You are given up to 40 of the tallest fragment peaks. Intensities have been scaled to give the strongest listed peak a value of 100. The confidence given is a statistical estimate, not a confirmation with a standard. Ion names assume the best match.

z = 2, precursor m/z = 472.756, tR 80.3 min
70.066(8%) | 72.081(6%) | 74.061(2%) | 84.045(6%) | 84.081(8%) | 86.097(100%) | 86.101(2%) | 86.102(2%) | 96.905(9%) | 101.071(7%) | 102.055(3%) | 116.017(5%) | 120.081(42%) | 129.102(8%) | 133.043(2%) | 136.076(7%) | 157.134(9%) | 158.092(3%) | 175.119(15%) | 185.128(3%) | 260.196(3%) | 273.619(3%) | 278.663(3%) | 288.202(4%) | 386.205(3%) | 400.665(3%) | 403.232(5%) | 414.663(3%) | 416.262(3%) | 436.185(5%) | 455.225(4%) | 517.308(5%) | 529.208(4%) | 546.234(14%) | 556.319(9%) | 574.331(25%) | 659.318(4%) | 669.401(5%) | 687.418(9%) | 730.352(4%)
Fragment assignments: 175.119 y1, 403.232 y3, 185.128 b2, 158.092 y1-NH3, 386.205 y3-NH3, 157.134 a2, 72.081 V immonium, 84.045 E-H2O immonium, 86.097 L/I immonium, 102.055 E immonium
Best match: LADELVER (moderate)
Looks chimeric with: KEQC[+57.0215]LALGTQLR [z=3] - 288.202 y2, 416.262 y3, 517.308 y4, 546.234 b4, 574.331 y5, 659.318 b5, 687.418 y6, 730.352 b6

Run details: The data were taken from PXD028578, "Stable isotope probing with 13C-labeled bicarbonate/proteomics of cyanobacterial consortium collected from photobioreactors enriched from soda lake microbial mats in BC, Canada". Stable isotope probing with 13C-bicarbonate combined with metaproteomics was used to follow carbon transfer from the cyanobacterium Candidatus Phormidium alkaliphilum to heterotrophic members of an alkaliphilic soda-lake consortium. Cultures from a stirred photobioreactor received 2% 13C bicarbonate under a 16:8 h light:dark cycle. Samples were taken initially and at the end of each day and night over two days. The sample was digested using trypsin. The peptide ions were fragmented by HCD; the mass spectrometer was Q Exactive.